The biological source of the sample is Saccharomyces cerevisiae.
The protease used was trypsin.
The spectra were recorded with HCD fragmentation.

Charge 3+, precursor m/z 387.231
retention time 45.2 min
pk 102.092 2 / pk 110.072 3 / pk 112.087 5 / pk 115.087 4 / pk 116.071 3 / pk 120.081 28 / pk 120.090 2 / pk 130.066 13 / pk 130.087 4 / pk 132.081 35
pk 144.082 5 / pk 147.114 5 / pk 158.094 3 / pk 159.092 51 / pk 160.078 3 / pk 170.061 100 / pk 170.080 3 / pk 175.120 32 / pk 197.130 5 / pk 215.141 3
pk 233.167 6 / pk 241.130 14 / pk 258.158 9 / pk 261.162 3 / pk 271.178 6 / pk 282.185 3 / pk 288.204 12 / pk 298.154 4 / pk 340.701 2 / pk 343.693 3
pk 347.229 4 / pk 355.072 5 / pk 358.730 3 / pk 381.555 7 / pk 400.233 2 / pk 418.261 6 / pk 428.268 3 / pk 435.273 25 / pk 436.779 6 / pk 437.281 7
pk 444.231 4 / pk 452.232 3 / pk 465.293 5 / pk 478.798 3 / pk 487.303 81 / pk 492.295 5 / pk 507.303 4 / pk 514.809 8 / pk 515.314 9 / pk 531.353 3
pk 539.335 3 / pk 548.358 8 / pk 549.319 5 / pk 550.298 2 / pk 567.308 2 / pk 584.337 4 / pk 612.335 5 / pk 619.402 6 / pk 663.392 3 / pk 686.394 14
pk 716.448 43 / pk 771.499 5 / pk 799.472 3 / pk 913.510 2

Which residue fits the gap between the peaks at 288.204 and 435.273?
With a residue mass of 147.068, phenylalanine (F) matches the gap of 147.069.

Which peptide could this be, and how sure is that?
1. WTRPALFIR [0.99]

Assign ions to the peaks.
[(487.303, "y8(2+)"), (159.092, "imm. W"), (716.448, "y6"), (175.120, "y1"), (120.081, "imm. F"), (435.273, "y3"), (288.204, "y2"), (258.158, "internal TR"), (548.358, "y4"), (381.555, "precursor-17(3+)"), (233.167, "internal LF-28"), (271.178, "y2-17"), (436.779, "y7(2+)"), (112.087, "imm. R-17"), (298.154, "b5-17(2+)"), (358.730, "y6(2+)"), (158.094, "y1-17"), (282.185, "internal PAL"), (428.268, "y7-17(2+)"), (261.162, "internal LF")]

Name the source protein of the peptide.
Probable alcohol acetyltransferase (IMO32, P53219), residues 280 to 288.

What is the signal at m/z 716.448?
The annotation at m/z 716.448 is y6, which stands for the last 6 residues (PALFIR), charge 1+.